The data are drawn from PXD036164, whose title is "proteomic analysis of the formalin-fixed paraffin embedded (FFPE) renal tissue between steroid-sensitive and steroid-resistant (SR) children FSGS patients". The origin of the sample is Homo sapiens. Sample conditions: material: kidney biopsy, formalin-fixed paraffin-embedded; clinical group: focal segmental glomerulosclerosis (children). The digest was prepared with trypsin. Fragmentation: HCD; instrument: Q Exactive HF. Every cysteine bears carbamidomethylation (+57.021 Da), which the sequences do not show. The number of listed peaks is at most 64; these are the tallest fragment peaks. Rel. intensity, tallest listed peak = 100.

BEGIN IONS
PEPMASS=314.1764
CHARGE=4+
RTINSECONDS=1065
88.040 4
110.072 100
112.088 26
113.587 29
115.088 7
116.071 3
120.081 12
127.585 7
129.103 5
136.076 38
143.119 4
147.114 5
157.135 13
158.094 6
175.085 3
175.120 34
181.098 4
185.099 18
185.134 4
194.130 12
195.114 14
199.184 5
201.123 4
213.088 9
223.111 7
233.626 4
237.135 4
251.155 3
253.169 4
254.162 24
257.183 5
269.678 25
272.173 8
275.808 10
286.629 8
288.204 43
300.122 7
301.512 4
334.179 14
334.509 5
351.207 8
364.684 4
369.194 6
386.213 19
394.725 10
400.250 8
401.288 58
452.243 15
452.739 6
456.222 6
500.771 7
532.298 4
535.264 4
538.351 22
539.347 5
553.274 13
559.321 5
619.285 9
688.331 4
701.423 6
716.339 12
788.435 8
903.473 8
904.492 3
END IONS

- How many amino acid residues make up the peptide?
  10 residues in total.

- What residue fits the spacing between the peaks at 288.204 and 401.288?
  The residue mass of leucine or isoleucine (L/I) is 113.084, which matches the gap of 113.084.

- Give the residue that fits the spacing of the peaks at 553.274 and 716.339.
  With a residue mass of 163.063, tyrosine (Y) matches the gap of 163.065.

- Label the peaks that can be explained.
  * 175.120 = y1 +R
* 288.204 = y2 +L
* 401.288 = y3 +L
* 538.351 = y4 +H
* 269.678 = y4++
* 701.423 = y5 +Y
* 351.207 = y5++
* 788.435 = y6 +S
* 394.725 = y6++
* 903.473 = y7 +D
* 452.243 = y7++
* 500.771 = y8++ +P
* 334.179 = y8+++
* 386.213 = y9+++ +R
* 254.162 = b2 +PR
* 127.585 = b2++
* 233.626 = b4++ +PD
* 553.274 = b5 +S
* 716.339 = b6 +Y
* 158.094 = y1-NH3
* 237.135 = b2-NH3
* 535.264 = b5-H2O
* 213.088 = int(PD)
* 300.122 = int(PDS)
* 456.222 = int(RPDS)
* 88.040 = D immonium
* 110.072 = H immonium
* 112.088 = R-NH3 immonium
* 136.076 = Y immonium

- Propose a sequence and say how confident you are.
  PRPDSYHLLR
How sure: very strong, 99%
Runners-up: none close

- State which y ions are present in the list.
  y1, y2, y3, y4, y5, y6, y7, y8 and y9.

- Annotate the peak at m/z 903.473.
  The peak at m/z 903.473 is the ion y7, which here means the last 7 residues (DSYHLLR), charge 1+.

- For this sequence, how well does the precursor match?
  The calculated m/z is 314.1742, so the error is +7.0 ppm.